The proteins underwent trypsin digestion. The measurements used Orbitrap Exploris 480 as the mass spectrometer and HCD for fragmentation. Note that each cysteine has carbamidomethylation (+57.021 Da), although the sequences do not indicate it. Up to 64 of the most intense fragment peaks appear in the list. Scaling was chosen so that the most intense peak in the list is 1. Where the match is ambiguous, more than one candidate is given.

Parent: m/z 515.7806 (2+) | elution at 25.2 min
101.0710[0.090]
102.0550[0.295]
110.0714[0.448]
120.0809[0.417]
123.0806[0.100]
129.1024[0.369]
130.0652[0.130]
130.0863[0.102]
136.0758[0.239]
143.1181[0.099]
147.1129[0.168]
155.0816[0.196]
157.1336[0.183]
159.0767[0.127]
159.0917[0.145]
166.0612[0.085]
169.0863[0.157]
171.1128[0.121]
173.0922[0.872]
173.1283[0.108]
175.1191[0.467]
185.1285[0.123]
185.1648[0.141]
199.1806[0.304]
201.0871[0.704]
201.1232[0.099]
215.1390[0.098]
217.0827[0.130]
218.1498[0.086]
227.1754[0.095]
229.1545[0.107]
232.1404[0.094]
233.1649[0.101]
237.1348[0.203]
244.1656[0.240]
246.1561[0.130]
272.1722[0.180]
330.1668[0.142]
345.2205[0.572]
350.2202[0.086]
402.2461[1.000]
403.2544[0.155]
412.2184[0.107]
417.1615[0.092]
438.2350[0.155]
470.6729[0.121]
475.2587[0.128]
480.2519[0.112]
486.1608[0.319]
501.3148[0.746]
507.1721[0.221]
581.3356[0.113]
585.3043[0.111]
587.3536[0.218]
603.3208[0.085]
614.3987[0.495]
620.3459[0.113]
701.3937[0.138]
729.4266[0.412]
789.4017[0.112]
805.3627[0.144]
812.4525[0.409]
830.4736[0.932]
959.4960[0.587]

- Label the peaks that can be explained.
  y1 (175.1191) | y2 (246.1561) | y3 (345.2205) | y4 (402.2461) | y5 (501.3148) | y6 (614.3987) | y7 (729.4266) | y8 (830.4736) | b2 (201.0871) | b4 (417.1615) | a2 (173.0922) | int VA-CO (143.1181) | int VA (171.1128) | int TD (217.0827) | int TDL (330.1668) | imm E (102.0550)

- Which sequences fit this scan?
  AETDLVGVAR - almost certain

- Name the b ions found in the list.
  b2 and b4.